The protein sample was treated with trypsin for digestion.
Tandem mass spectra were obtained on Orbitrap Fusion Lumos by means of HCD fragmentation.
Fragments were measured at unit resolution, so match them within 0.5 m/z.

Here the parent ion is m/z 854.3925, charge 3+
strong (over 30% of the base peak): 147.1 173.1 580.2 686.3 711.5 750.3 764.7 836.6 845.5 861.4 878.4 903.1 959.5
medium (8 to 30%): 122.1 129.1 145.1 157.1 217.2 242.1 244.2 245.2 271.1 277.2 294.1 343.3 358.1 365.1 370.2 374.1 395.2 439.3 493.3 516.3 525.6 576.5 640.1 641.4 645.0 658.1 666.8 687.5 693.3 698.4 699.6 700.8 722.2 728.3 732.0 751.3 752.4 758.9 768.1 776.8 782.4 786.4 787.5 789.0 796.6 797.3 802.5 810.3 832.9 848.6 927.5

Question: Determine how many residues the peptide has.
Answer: 23 amino acid residues.

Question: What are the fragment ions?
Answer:
- y1 +K, 147.1
- y2 +M[+15.9949], 294.1
- y3 +A, 365.1
- y4 +Q, 493.3
- y5 +S, 580.2
- y6 +L, 693.3
- y7 +G, 750.3
- y8 +Q, 878.4
- b2 +TA, 173.1
- b7, 782.4
- y1-H2O, 129.1
- b3-H2O, 242.1
- b4-H2O, 370.2
- b11-H2O 2+, 641.4
- a2, 145.1
- b8-H2O or y8-NH3, 861.4
- p-H2O 3+, 848.6
- y7 13C, 751.3

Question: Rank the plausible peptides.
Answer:
* TASQPC[+57.0215]HPEMC[+57.0215]LSALQGLSQAM[+15.9949]K [0.99]

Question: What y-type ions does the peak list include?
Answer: y1, y2, y3, y4, y5, y6, y7 and y8.

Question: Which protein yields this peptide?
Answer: Focadhesin (Focad, A2AKG8), residues 1493 to 1515.